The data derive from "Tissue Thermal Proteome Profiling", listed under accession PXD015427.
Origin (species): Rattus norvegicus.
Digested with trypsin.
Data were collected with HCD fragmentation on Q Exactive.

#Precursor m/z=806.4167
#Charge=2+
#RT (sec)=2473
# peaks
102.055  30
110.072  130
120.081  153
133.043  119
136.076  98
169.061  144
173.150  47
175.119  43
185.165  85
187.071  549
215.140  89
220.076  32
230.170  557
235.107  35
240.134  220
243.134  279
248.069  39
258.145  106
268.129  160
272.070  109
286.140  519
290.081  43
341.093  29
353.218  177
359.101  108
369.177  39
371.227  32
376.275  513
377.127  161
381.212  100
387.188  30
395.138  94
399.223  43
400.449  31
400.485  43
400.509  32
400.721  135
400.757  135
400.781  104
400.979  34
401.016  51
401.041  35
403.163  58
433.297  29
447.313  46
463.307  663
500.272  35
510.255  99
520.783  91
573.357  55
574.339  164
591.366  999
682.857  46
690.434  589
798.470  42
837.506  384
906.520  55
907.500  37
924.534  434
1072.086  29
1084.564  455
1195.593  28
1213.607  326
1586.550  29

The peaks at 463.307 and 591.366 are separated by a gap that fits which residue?
Measured gap 128.059 versus residue mass 128.059: a match to glutamine (Q).

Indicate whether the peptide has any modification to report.
Yes, it has carbamidomethylation on C6 and a TMT 6/10/11-plex tag on K12.

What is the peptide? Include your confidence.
{"EGVIEC[+57.0215]SFVQSK[+229.1629]": "99%"}

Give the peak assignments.
y1 +K[+229.1629] = 376.275, y2 +S = 463.307, y3 +Q = 591.366, y4 +V = 690.434, y5 +F = 837.506, y6 +S = 924.534, y7 +C[+57.0215] = 1084.564, y8 +E = 1213.607, b2 +EG = 187.071, b3 +V = 286.140, b4 +I = 399.223, y3-H2O = 573.357, y3-NH3 = 574.339, y6-H2O = 906.520, y6-NH3 = 907.500, y8-H2O = 1195.593, b2-H2O = 169.061, b3-H2O = 268.129, b4-H2O = 381.212, b5-H2O = 510.255, a1 = 102.055, a3 = 258.145, a4 = 371.227, int. IE-CO = 215.140, int. C[+57.0215]S-CO = 220.076, int. SF = 235.107, int. IE = 243.134, int. C[+57.0215]S = 248.069, int. EC[+57.0215]-H2O = 272.070, int. EC[+57.0215] = 290.081, int. C[+57.0215]SF-H2O = 377.127, int. C[+57.0215]SF = 395.138, int. IEC[+57.0215] = 403.163, F immonium = 120.081, C(cam) immonium = 133.043, intact tag = 230.170

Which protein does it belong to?
Malate dehydrogenase, mitochondrial (Mdh2, P04636), residues 270 to 281; it is shared, with other genes numbering 1.

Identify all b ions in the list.
b2, b3 and b4.